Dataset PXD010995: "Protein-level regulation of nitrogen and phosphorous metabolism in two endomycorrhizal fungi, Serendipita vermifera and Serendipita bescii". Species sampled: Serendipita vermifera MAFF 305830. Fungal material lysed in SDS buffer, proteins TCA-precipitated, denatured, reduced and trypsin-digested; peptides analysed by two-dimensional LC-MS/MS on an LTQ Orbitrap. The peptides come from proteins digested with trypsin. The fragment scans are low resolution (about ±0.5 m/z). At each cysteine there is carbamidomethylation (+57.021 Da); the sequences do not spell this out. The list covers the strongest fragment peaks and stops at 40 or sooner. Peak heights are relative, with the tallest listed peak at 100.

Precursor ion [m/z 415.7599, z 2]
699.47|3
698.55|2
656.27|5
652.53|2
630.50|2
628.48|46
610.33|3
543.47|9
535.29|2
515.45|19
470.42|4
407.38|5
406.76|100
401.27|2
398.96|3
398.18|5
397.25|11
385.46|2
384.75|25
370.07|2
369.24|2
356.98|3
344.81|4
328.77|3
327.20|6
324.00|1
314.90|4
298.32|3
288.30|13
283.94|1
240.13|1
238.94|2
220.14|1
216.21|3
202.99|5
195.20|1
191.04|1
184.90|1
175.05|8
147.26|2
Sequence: TTLNILR, secure, 98%
Modifications: none; Formula: C36H67N11O11; Bonds covered: 4 of 6; Source protein: ABC transporter domain-containing protein (M408DRAFT_68953, A0A0C3BBJ0); Organism: Serendipita vermifera; Order taken from the database: N4-I5
Ions assigned: y1 or a2 = 175.05, b2 = 202.99, y2 or a3 = 288.30, b3-18 = 298.32, y5^2 = 314.90, prec-18^2 = 406.76, y4 = 515.45, b5 = 543.47, y5 = 628.48, b6 = 656.27